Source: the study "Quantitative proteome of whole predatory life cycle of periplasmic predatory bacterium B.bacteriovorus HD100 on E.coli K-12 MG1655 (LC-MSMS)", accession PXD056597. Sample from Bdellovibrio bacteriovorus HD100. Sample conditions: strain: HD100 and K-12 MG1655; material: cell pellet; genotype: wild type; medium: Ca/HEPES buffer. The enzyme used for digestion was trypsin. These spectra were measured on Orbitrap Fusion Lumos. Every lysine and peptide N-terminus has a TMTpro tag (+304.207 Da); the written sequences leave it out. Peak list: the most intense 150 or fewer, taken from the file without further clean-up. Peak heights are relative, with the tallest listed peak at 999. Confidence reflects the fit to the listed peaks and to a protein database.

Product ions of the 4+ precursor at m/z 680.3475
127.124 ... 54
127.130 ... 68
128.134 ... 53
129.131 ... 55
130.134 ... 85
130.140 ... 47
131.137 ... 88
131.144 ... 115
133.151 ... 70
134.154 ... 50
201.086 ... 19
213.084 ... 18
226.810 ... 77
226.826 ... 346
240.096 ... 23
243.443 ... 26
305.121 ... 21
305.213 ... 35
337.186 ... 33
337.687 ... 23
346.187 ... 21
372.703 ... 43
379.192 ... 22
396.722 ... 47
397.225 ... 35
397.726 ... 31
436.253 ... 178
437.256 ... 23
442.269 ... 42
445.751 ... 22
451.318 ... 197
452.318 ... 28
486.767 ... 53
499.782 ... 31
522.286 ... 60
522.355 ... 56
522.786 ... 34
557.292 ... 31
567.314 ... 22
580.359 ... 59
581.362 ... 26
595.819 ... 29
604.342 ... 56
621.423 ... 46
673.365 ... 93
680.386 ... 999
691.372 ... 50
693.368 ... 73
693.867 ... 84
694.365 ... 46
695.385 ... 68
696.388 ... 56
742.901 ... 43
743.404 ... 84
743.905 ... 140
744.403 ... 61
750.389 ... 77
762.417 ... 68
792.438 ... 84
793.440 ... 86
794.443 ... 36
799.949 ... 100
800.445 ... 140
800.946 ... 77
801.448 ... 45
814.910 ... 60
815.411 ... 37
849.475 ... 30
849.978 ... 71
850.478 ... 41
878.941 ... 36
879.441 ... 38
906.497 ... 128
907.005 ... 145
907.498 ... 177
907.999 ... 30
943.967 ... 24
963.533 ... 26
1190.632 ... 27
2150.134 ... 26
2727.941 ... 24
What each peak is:
436.253	b1
131.144	reporter
673.365	b4-H2O
131.137	reporter
130.134	reporter
750.389	y9 2+
133.151	reporter
762.417	b5
127.130	reporter
814.910	y10 2+
604.342	b3
129.131	reporter
127.124	reporter
128.134	reporter
691.372	b4
134.154	reporter
130.140	reporter
442.269	y4 2+
879.441	y11 2+ M+1
815.411	y10 2+ M+1
878.941	y11 2+
305.213	tag ion
499.782	y5 2+
557.292	y6 2+
437.256	b1 M+1
Call: MPASAAEQESWIDDFKER [very high]
Elemental formula: C107[13C]14H186N26[15N]4O38S | Monoisotopic mass: 2717.3616 Da | Share of listed intensity explained: 26% | Bonds covered: 10 of 17 | From protein: RDD domain-containing protein (Bd1242, Q6MNK7) | Location: 387-404 | Neutral mass: 2717.361 Da | Order not shown by the fragments: P2-A3, A6-E7, S10-I12, F15-R18